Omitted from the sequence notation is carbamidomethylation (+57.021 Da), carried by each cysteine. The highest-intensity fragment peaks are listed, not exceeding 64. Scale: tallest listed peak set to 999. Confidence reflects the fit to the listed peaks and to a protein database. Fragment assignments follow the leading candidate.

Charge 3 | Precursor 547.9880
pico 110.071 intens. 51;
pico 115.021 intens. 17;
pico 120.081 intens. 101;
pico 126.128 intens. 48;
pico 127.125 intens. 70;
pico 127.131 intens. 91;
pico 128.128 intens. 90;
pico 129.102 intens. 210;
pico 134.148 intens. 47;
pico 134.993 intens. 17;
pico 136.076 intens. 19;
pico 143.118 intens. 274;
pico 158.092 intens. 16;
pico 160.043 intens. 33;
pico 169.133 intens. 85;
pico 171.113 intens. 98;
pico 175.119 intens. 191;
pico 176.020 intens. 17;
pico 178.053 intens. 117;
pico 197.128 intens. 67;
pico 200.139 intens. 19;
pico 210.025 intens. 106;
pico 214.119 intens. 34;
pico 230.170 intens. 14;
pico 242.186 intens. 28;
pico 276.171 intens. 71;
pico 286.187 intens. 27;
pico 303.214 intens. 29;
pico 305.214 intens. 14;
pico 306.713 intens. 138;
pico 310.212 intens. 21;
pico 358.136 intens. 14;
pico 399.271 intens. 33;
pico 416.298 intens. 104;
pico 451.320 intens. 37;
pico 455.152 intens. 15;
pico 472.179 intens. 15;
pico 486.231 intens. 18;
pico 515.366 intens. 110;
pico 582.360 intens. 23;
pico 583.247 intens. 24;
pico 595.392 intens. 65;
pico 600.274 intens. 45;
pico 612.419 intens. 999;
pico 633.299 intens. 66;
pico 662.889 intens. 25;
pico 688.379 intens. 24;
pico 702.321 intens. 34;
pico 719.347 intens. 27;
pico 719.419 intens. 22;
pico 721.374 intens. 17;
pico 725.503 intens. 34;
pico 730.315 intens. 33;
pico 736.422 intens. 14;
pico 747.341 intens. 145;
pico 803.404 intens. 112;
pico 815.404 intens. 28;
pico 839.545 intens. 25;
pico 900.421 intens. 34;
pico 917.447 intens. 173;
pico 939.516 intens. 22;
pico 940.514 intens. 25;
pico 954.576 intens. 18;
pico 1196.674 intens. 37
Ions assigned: 175.119 -> y1 +R, 303.214 -> y2 +K, 416.298 -> y3 +L, 515.366 -> y4 +V, 612.419 -> y5 +P, 306.713 -> y5²⁺, 725.503 -> y6 +I, 839.545 -> y7 +N, 954.576 -> y8 +D, 1196.674 -> y11 +GGQ, 662.889 -> y12²⁺ +K, 736.422 -> y13²⁺ +F, 171.113 -> b2 +AV, 688.379 -> b7, 803.404 -> b8 +D, 917.447 -> b9 +N, 158.092 -> y1-NH3, 286.187 -> y2-NH3, 399.271 -> y3-NH3, 200.139 -> y3-NH3²⁺, 595.392 -> y5-NH3, 900.421 -> b9-NH3, 143.118 -> a2, 169.133 -> PV-CO internal, 197.128 -> PV internal, 242.186 -> LK internal, 276.171 -> FK internal, 310.212 -> IPV internal, 358.136 -> QDN internal, 120.081 -> imm. F
Potential peptides:
#1 AVFKGGQDNIPVLKR, very high, 99%
Share of listed intensity explained: 65%; Cleavages seen: 11 of 14; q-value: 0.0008; Organism: Mus musculus; Neutral mass: 1640.942 Da

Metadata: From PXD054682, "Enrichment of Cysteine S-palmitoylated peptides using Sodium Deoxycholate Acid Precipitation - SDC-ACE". The study covers Acyrthosiphon pisum and Mus musculus. Carbonate membrane enrichment, NEM blocking of free cysteines, Lys-C/trypsin digestion, TMTpro labelling, SDC acid precipitation, DTT de-palmitoylation and iodoacetamide alkylation, high-pH RP fractionation into 20 fractions; nanoLC C18, Orbitrap Exploris 480, HCD. Recorded for this sample: material: tissue membrane protein fraction (pooled TMT mix of six tissues); tmt channels: kidney, heart, brain, liver, brown adipose tissue, white adipose tissue (2 replicates each), tissue mixture; extract: SDC-ACE enriched de-palmitoylated peptides; method: TMTpro labelling, high pH RP fractionation, Orbitrap Exploris 480, HCD; fraction: high pH fraction 02. Protease used: trypsin. Fragmentation type: HCD.